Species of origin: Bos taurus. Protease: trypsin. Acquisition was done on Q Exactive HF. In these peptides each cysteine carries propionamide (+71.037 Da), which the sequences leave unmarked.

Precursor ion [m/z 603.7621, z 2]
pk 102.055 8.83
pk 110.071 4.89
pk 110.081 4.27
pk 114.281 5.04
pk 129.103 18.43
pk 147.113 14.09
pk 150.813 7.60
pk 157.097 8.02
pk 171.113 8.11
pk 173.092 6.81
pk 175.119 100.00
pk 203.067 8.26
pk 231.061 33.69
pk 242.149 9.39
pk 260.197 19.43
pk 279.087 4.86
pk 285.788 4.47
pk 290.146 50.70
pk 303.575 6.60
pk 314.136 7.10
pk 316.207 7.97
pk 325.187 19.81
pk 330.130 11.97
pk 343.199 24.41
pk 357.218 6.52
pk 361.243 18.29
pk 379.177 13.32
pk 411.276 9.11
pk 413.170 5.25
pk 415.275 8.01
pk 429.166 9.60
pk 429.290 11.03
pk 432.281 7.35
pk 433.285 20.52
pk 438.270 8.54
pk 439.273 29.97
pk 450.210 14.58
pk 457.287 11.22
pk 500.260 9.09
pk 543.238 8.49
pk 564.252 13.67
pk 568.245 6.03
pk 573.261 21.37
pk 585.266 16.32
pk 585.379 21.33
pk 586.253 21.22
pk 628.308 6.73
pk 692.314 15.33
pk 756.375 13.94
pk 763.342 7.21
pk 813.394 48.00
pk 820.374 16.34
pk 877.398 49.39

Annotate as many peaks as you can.
175.12: y1, 877.40: y9, 813.39: y9-CH4SO, 231.06: b2, 820.37: y8, 692.31: y6, 450.21: y4, 756.38: y8-CH4SO, 564.25: y5, 379.18: y3, 330.13: b3, 500.26: y5-CH4SO, 203.07: a2, 763.34: y7

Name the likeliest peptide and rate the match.
DDVGGAQNAGM(ox)R, 0.99

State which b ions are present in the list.
b2 and b3.

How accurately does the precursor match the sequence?
The calculated m/z comes out at 603.7620, for an error of +0.1 ppm.

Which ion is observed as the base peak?
The ion y1 accounts for m/z 175.119: the last residue (R), charge 1+.